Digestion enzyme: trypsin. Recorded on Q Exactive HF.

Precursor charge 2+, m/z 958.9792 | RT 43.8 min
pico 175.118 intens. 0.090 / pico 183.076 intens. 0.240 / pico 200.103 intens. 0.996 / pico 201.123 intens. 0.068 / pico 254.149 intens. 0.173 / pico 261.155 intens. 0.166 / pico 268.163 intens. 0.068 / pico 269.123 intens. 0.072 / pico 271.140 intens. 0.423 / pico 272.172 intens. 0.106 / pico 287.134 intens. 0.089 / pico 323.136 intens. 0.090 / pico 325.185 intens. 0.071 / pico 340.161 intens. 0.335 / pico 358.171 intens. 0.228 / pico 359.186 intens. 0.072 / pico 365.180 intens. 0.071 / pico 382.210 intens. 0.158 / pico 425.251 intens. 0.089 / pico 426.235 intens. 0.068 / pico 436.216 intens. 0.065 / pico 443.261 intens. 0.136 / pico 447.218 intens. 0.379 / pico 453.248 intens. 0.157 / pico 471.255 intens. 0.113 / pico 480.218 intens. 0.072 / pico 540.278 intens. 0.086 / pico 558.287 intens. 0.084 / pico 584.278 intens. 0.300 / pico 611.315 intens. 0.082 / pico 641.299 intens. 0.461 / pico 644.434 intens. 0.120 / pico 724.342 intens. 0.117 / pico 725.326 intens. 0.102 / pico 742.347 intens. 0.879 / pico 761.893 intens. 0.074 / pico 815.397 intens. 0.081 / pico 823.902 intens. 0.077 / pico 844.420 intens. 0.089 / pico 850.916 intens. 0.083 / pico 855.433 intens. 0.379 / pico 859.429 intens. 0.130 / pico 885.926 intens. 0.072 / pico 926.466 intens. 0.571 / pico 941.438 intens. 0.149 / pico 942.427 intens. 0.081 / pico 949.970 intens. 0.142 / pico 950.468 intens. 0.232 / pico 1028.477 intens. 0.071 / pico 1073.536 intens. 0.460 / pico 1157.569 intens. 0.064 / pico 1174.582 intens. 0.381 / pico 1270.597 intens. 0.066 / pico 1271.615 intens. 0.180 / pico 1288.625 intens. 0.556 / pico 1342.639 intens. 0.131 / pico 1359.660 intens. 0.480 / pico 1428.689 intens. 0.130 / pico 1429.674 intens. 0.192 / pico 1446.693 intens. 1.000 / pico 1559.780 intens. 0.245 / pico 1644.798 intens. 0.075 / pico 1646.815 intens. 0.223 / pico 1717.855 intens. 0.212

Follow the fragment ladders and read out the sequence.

The precursor m/z of 958.9792 at charge 2+ translates to a neutral mass of 1915.944 Da.

Series: y; read from: C-terminus; start: water plus a proton (19.018):
y2 261.155: +242.137 = a gap (could be E + L/I, or K + N, in either order)
y? 447.218: +186.063 = a gap (could be W, or A + D, or E + G, in either order)
y? 584.278: +137.060 = H
y? 641.299: +57.021 = G
y? 742.347: +101.048 = T
y? 855.433: +113.086 = L/I
y? 926.466: +71.033 = A
y? 1073.536: +147.070 = F
y? 1174.582: +101.046 = T
y? 1288.625: +114.043 = N
y? 1359.660: +71.035 = A
y? 1446.693: +87.033 = S
y? 1559.780: +113.087 = L/I
y? 1646.815: +87.035 = S
y? 1717.855: +71.040 = A
The whole peptide (MH+) lies 199.10 above the last y ion, matching a gap (could be A + Q, in either order)

Reading the b ions from the N-terminus, with a proton (1.007) as the start:
b2 200.103: +199.096 = a gap (could be A + Q, in either order)
b3 271.140: +71.037 = A
b4 358.171: +87.031 = S
b5 471.255: +113.084 = L/I
b6 558.287: +87.032 = S
b? 844.420: +286.133 = an unassigned stretch

Partial sequence: [199.096 Da]ASLSANTFALTGH[186.063 Da][242.137 Da]. Leu and Ile weigh the same, so both are written L.

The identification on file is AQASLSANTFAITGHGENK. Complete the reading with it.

199.096 = AQ (calculated 199.096)
186.063 = GE (calculated 186.064)
242.137 = NK (calculated 242.138)
Peptide mass: 1915.939 Da (calculated).

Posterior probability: 0.99
Explained peaks:
b2-NH3: 183.076
b2: 200.103
internal-SL: 201.123
y2: 261.155
internal-QAS-H2O: 269.123
b3: 271.140
internal-QAS: 287.134
b4-H2O: 340.161
b4: 358.171
a5: 443.261
y4: 447.218
b5-H2O: 453.248
b5: 471.255
b6-H2O: 540.278
b6: 558.287
y5: 584.278
b7-H2O: 611.315
y6: 641.299
y7-H2O: 724.342
y7-NH3: 725.326
y7: 742.347
y16-NH3++: 815.397
y16++: 823.902
b9: 844.420
y17-NH3++: 850.916
y8: 855.433
y17++: 859.429
b18++: 885.926
y9: 926.466
precursor-H2O++: 949.970
precursor-NH3++: 950.468
y10: 1073.536
y11: 1174.582
y12: 1288.625
y13-NH3: 1342.639
y13: 1359.660
y14-H2O: 1428.689
y14-NH3: 1429.674
y14: 1446.693
y15: 1559.780
y16: 1646.815
y17: 1717.855